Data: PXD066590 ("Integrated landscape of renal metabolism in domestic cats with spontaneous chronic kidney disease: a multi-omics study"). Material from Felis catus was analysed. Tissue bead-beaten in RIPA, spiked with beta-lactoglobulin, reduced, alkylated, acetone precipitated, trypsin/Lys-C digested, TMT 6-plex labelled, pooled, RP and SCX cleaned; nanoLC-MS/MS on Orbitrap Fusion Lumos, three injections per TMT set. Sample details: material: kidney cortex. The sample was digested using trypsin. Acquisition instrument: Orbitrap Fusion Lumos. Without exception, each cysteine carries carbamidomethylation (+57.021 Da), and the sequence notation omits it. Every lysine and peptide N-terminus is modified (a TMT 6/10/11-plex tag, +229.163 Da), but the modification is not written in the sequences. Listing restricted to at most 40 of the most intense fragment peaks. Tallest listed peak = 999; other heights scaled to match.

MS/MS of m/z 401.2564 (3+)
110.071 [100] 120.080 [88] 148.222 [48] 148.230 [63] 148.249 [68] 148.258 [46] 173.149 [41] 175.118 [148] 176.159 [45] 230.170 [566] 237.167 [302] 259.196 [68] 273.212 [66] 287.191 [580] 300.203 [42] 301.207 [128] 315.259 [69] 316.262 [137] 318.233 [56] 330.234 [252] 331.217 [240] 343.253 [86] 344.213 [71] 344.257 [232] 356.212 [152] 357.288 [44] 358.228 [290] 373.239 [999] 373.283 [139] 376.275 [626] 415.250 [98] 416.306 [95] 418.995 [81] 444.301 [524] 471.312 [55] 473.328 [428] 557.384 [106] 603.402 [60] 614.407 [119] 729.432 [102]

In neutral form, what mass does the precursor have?
Neutral mass = 3 × (m/z − 1.00728) = 1200.747 Da.

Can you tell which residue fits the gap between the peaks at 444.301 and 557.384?
The distance between the peaks is 113.083, which fits the residue mass of leucine or isoleucine (L/I), 113.084.

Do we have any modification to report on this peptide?
The answer is no.

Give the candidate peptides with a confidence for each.
* TLLGDPK (confidence 0.98)

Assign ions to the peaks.
230.17 [intact tag], 237.17 [y2++], 331.22 [b1], 376.28 [y1], 416.31 [a2], 444.30 [b2], 473.33 [y2], 557.38 [b3], 614.41 [b4], 729.43 [b5]

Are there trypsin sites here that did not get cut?
No, none.

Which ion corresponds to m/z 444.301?
mz=444.301; ion=b2; description=the first 2 residues (TL), charge 1+

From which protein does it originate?
BTB domain-containing protein (DLG4, A0ABI7Y6P7), residues 345 to 351 (not unique: other genes encoding it, 2).

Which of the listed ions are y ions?
y1 and y2.